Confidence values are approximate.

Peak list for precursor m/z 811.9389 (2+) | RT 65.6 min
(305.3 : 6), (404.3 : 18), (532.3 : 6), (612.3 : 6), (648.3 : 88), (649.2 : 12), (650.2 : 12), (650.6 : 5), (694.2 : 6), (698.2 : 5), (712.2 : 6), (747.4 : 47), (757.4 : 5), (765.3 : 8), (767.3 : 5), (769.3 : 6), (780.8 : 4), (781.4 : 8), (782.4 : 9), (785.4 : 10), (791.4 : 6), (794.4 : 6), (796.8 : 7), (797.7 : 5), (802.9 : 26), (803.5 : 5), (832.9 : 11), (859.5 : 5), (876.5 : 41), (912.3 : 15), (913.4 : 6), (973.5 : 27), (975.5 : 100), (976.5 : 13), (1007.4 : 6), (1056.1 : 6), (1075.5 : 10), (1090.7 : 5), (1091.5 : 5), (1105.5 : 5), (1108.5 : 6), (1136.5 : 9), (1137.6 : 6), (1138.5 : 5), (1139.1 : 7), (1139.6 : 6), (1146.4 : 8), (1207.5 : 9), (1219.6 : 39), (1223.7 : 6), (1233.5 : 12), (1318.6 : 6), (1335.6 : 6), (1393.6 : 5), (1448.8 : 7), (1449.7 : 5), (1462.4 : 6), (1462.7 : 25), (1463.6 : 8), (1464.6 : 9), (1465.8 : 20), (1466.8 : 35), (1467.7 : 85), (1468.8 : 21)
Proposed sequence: (+304.21)-VEDVPEYAQLR
Confidence: very high
Chemical formula: C66[13C]7H116N16[15N]2O23
Error: -0.2 ppm
Cleavages seen: 8 of 10
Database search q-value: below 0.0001
Taxon: Streptomyces formicae
Neutral mass: 1621.863 Da
Identified fragments: b1 = 404.3; b3 = 648.3; b3 13C = 649.2; b4 = 747.4; prec-H2O^2 = 802.9; y7-NH3 = 859.5; y7 = 876.5; b6 = 973.5; y8 = 975.5; y8 13C = 976.5; b7 = 1136.5; b7 13C = 1137.6; b8 = 1207.5; y10 = 1219.6; b9-NH3 = 1318.6; b9 = 1335.6; b10 = 1448.8; b10 13C = 1449.7

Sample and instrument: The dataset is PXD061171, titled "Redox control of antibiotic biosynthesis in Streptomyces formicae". Source organism: Streptomyces formicae. The sample: material: whole-cell biomass; medium: SFM agar; time: 5 days growth. enzyme=trypsin. Fragmentation was carried out by CID, with Orbitrap Eclipse as the instrument. Fragment tolerance: 0.5 m/z.